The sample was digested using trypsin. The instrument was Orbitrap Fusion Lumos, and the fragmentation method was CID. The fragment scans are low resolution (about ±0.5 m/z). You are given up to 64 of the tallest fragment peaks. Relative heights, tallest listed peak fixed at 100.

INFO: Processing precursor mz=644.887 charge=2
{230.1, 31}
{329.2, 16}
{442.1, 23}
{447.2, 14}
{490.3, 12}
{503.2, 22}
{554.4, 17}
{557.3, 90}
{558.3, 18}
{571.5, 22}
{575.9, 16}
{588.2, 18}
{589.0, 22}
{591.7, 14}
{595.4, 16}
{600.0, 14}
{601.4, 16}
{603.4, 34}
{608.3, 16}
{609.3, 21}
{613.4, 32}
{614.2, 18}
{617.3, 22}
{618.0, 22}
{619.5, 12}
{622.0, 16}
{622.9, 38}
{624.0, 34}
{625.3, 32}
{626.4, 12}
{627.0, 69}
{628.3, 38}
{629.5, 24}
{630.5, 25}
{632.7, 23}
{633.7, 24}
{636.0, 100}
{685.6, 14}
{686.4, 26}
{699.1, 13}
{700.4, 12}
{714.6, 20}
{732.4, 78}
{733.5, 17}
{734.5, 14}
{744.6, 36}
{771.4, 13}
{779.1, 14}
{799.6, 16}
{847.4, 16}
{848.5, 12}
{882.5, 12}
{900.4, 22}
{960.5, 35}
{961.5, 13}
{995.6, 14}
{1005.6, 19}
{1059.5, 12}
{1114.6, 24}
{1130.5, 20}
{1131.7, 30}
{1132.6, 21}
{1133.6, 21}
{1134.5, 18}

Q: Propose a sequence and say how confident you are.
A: (+229.16)-VLDELTLTR (99%)

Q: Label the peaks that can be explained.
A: [(329.2, "b1"), (490.3, "y4"), (557.3, "b3"), (558.3, "b3 iso1"), (603.4, "y5"), (636.0, "p-H2O^2+"), (686.4, "b4"), (732.4, "y6"), (733.5, "y6 iso1"), (771.4, "a5"), (799.6, "b5"), (847.4, "y7"), (882.5, "b6-H2O"), (900.4, "b6"), (960.5, "y8"), (961.5, "y8 iso1"), (995.6, "b7-H2O"), (1114.6, "b8")]

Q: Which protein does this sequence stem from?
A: Keratin, type I cytoskeletal 12 (Krt12, Q64291), residues 231 to 239.

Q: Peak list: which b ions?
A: b1, b3, b4, b5, b6 and b8.